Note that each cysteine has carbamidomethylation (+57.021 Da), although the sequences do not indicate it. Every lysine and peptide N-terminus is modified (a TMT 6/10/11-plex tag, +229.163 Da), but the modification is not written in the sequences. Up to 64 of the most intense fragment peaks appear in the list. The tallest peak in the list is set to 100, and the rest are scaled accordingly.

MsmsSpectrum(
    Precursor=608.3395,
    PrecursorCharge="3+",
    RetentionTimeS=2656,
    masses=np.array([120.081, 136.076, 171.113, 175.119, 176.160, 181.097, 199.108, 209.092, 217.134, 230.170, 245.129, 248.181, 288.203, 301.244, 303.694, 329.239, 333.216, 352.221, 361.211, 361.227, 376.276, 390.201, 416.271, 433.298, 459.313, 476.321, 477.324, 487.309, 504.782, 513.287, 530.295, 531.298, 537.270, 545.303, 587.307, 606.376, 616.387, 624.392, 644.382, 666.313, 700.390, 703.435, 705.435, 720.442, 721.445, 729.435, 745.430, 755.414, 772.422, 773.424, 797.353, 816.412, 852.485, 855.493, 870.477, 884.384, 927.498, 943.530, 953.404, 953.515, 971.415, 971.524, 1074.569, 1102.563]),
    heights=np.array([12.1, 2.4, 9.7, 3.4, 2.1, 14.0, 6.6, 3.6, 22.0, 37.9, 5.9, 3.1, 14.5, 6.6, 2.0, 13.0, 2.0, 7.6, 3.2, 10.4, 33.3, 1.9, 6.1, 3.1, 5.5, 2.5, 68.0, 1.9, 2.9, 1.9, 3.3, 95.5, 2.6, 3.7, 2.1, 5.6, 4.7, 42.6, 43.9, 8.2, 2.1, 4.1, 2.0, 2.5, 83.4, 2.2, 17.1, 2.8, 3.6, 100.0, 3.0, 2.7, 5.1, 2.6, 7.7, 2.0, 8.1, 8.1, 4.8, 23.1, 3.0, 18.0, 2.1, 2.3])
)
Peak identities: 376.276 = y1 +K, 477.324 = y2 +T, 624.392 = y3 +F, 721.445 = y4 +P, 361.227 = y4^2, 852.485 = y5 +M, 329.239 = b1 +V, 416.271 = b2 +S, 531.298 = b3 +D, 644.382 = b4 +I, 773.424 = b5 +E, 870.477 = b6 +P, 971.524 = b7 +T, 1102.563 = b8 +M, 459.313 = y2-H2O, 606.376 = y3-H2O, 303.694 = y3-H2O^2, 703.435 = y4-H2O, 352.221 = y4-H2O^2, 513.287 = b3-H2O, 755.414 = b5-H2O, 301.244 = a1, 616.387 = a4, 745.430 = a5, 943.530 = a7, 1074.569 = a8, 171.113 = int PT-CO, 181.097 = int PT-H2O, 199.108 = int PT, 217.134 = int PF-CO, 245.129 = int PF, 120.081 = imm. F, 230.170 = cleaved tag
Assignment: VSDIEPTMPFTK
Probability correct: 99%
Other candidates: none
Modifications: only the fixed ones; Calculated mass: 1821.9952 Da; Share of listed intensity explained: 85%; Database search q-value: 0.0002; Order not fixed by the main ion series: none

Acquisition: Origin (species): Rattus norvegicus. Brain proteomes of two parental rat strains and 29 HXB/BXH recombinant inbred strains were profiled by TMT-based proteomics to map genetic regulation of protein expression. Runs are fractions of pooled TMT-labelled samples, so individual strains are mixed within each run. Conditions of this sample: material: whole brain. Protein cleavage by trypsin. MS/MS on Orbitrap Fusion, fragmentation by HCD.